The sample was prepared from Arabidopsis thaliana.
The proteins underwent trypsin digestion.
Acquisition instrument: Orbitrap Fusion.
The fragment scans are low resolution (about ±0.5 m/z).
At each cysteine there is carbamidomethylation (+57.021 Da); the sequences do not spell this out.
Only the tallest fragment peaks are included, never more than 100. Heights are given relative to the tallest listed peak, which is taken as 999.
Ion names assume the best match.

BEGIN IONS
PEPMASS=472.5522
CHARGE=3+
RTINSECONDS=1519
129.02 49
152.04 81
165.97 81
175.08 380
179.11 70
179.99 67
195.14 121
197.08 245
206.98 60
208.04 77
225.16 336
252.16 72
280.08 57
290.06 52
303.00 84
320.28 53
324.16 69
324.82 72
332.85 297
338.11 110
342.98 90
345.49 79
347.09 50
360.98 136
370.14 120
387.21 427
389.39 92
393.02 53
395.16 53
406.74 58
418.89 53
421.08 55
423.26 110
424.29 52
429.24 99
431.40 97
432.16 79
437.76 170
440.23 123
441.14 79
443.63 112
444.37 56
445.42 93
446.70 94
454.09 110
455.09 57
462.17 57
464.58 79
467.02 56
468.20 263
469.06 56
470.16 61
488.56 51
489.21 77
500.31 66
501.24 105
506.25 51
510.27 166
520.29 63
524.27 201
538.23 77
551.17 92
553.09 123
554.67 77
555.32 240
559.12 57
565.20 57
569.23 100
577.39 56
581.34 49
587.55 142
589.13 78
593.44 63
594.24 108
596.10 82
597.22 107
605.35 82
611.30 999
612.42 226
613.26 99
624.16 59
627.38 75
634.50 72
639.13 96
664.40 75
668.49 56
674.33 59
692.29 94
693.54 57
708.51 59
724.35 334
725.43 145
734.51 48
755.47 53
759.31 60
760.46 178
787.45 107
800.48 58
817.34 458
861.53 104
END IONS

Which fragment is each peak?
{"y1+ +R": 175.08, "y2+ +D": 290.06, "y3+ +P": 387.21, "y4+ +H": 524.27, "y5+ +S": 611.30, "y6+ +I": 724.35, "y7+ +H": 861.53, "y7++": 431.40, "y9++ +EN": 553.09, "b2+ +SH": 225.16, "b6+": 692.29, "b8++ +IS": 446.70, "y3-NH3+": 370.14, "y5-NH3+": 594.24, "b5-NH3+": 538.23, "a2+": 197.08, "y5+ 13C": 612.42, "y6+ 13C": 725.43}

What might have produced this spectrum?
SHSENHISHPDR
Confidence in the match: 0.99